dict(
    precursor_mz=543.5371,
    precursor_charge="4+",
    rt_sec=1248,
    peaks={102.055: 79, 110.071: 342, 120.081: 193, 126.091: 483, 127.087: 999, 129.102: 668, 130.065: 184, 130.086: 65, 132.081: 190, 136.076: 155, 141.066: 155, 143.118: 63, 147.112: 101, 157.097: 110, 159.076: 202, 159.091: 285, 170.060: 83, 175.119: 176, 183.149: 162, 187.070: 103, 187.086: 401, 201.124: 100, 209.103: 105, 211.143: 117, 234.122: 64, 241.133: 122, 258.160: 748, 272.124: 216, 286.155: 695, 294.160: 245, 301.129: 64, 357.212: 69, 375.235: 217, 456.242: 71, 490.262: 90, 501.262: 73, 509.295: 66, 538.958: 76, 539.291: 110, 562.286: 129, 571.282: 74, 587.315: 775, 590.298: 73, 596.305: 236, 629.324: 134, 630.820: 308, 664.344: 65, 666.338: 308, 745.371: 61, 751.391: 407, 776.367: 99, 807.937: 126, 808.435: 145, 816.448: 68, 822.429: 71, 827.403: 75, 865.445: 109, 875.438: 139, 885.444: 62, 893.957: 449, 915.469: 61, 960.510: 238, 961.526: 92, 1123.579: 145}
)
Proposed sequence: VWVGDIK[Acetyl]AHYGSTKPDVTR
Probability: 99%
Modifications: acetylation on K7 | Molecular formula: C98H151N27O29 | Calculated monoisotopic mass: 2170.1171 Da | Matched intensity: 67% | Cleavages seen: 13 of 18 | Protein match: Restriction endonuclease type IV Mrr domain-containing protein (SCO5332, Q8CJR7) | Location: 256-274 | Species: Streptomyces coelicolor | Observed mass: 2170.119 Da | Stretches of unproven order: V1-W2, G11-K14, V17-T18
Peak annotations: 587.315 is y5, 258.160 is a2, 286.155 is b2, 129.102 is VG-28 internal, 126.091 is immonium K(ac)-17, 893.957 is y16^2, 751.391 is y13^2, 110.071 is immonium H, 630.820 is y11^2, 666.338 is y12^2, 159.091 is immonium W, 294.160 is y5^2, 960.510 is y9, 596.305 is y16^3, 375.235 is y3, 272.124 is VGD internal, 175.119 is y1, 136.076 is immonium Y, 808.435 is y14^2 M+1, 1123.579 is y10, 629.324 is y17^3, 562.286 is y10^2, 807.937 is y14^2, 157.097 is VG internal, 539.291 is y14^3 M+1, 865.445 is y15^2, 209.103 is AH internal, 201.124 is VT internal, 490.262 is y4, 538.958 is y14^3, 501.262 is y13^3, 456.242 is GDIK[Acetyl] internal, 301.129 is HY internal, 143.118 is immonium K(ac), 885.444 is y16-17^2

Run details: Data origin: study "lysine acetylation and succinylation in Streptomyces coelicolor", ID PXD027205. In terms of species, the sample is from Streptomyces coelicolor. Recorded for this sample: strain: M145; material: mycelium cells; medium: TSB with 50 mM glucose; time: log phase, 2 days. Cleaved with trypsin. Spectra from Q Exactive HF-X, fragmentation method HCD.